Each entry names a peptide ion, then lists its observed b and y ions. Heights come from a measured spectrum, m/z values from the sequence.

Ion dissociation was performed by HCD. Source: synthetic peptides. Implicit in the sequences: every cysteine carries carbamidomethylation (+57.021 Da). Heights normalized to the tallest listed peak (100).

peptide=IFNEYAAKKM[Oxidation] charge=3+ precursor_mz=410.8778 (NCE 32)
166.053(22) y(1)
247.144(3) y(4)(2+)
261.160(12) b(2)
282.662(4) y(5)(2+)
294.148(54) y(2)
364.194(11) y(6)(2+)
375.203(5) b(3)
422.243(35) y(3)
428.715(9) y(7)(2+)
485.737(20) y(8)(2+)
493.280(55) y(4)
504.245(3) b(4)
559.271(20) y(9)(2+)
564.317(100) y(5)
727.381(72) y(6)
856.423(31) y(7)
970.466(9) y(8)

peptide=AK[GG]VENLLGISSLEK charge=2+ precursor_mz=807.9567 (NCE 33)
147.113(13) y(1)
276.155(19) y(2)
314.182(42) b(2)
389.239(10) y(3)
413.251(38) b(3)
470.267(6) b(8)(2+)
476.271(24) y(4)
542.293(10) b(4)
563.304(76) y(5)
656.336(6) b(5)
676.388(17) y(6)
733.409(100) y(7)
769.420(13) b(6)
772.438(7) y(13)(2+)
846.493(77) y(8)
882.504(9) b(7)
939.526(6) b(8)
959.577(35) y(9)
1052.610(5) b(9)
1073.620(43) y(10)
1202.663(73) y(11)
1301.731(98) y(12)

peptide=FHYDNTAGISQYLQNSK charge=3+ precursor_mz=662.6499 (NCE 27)
147.113(7) y(1)
234.145(9) y(2)
285.135(12) b(2)
348.188(23) y(3)
376.701(4) y(6)(2+)
389.661(5) b(6)(2+)
425.180(5) b(7)(2+)
440.730(3) y(7)(2+)
448.198(4) b(3)
453.691(8) b(8)(2+)
476.246(31) y(4)
484.246(9) y(8)(2+)
510.233(5) b(9)(2+)
540.788(3) y(9)(2+)
553.749(11) b(10)(2+)
563.225(3) b(4)
569.299(1) y(10)(2+)
589.330(46) y(5)
617.778(2) b(11)(2+)
677.268(6) b(5)
752.394(66) y(6)
778.315(19) b(6)
849.353(17) b(7)
880.452(26) y(7)
906.374(100) b(8)
967.484(68) y(8)
1019.458(28) b(9)
1080.568(5) y(9)
1106.490(5) b(10)
1137.590(16) y(10)
1234.549(4) b(11)
1397.612(2) b(12)

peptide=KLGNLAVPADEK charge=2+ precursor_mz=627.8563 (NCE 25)
147.113(14) y(1)
242.186(10) b(2)
276.155(67) y(2)
299.208(2) b(3)
391.182(7) y(3)
413.251(3) b(4)
462.219(3) y(4)
526.335(12) b(5)
559.272(100) y(5)
597.372(12) b(6)
658.341(19) y(6)
696.440(72) b(7)
729.378(32) y(7)
842.462(9) y(8)
864.530(5) b(9)
956.505(4) y(9)
979.557(62) b(10)
1013.526(36) y(10)
1108.600(14) b(11)
1126.610(26) y(11)

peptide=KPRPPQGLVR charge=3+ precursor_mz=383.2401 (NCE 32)
175.119(5) y(1)
383.732(5) y(7)(2+)
444.293(4) y(4)
461.783(3) y(8)(2+)
510.309(100) y(9)(2+)
669.404(2) y(6)
766.457(20) y(7)

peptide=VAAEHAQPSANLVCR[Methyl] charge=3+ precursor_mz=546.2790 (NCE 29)
171.113(31) b(2)
189.135(13) y(1)
281.163(4) y(4)(2+)
349.165(36) y(2)
354.177(12) b(7)(2+)
446.220(16) b(9)(2+)
448.234(100) y(3)
465.745(39) y(8)(2+)
481.738(3) b(10)(2+)
508.251(5) b(5)
538.760(4) b(11)(2+)
561.318(42) y(4)
579.289(18) b(6)
595.302(12) b(12)(2+)
633.822(13) y(11)(2+)
675.361(82) y(5)
707.347(97) b(7)
733.862(44) y(13)(2+)
746.398(59) y(6)
769.381(47) y(14)(2+)
833.430(20) y(7)
891.432(11) b(9)
930.483(61) y(8)
962.469(15) b(10)
1058.541(14) y(9)
1076.512(21) b(11)

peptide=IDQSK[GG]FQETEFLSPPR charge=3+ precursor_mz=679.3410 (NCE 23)
175.119(5) y(1)
229.118(14) b(2)
357.177(10) b(3)
358.708(8) y(6)(2+)
369.224(55) y(3)
444.209(4) b(4)
456.257(100) y(4)
481.241(3) b(7)(2+)
545.762(7) b(8)(2+)
569.341(52) y(5)
596.286(11) b(9)(2+)
660.807(36) b(10)(2+)
675.838(9) y(11)(2+)
686.347(11) b(5)
716.409(60) y(6)
734.341(34) b(11)(2+)
790.883(16) b(12)(2+)
796.907(7) y(12)(2+)
833.415(7) b(6)
834.399(13) b(13)(2+)
840.423(18) y(13)(2+)
845.452(19) y(7)
904.452(12) y(14)(2+)
946.499(15) y(8)
961.474(13) b(7)
961.966(11) y(15)(2+)
1075.542(10) y(9)
1090.516(10) b(8)
1320.607(8) b(10)
1467.675(5) b(11)

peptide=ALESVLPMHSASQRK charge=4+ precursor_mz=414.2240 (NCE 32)
147.113(3) y(1)
185.128(19) b(2)
314.171(2) b(3)
338.690(2) y(6)(2+)
347.847(9) y(9)(3+)
385.541(2) y(10)(3+)
401.203(2) b(4)
407.220(49) y(7)(2+)
431.272(2) y(3)
472.740(14) y(8)(2+)
518.305(8) y(4)
521.267(100) y(9)(2+)
577.809(27) y(10)(2+)
589.342(12) y(5)
627.343(2) y(11)(2+)
670.859(2) y(12)(2+)
676.374(41) y(6)
813.433(24) y(7)
944.473(8) y(8)
1041.526(9) y(9)